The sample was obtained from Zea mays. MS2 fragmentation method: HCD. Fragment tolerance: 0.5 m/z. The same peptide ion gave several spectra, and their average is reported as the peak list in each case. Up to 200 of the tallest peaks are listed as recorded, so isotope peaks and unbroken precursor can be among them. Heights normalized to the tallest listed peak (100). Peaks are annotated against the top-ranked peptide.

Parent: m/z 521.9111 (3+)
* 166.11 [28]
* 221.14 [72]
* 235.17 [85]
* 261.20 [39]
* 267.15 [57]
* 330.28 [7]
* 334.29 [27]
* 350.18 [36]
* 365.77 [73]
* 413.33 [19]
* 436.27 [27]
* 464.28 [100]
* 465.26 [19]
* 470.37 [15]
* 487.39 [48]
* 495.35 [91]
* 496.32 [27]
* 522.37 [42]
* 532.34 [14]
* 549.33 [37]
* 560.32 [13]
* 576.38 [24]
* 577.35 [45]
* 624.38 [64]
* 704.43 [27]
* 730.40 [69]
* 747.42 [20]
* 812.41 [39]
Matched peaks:
  261.20 y2
  495.35 y4
  624.38 y5
  532.34 y9²⁺
  267.15 b2
  730.40 b6
  365.77 b6²⁺
  330.28 y3-H2O
  704.43 y6-NH3
  413.33 b7-H2O²⁺
  496.32 y4 iso1
Possible peptides:
#1 EHPHDNLPEFSNK | 0.99
Mods: none | Chemical formula: C68H98N20O23 | Explained intensity: 42%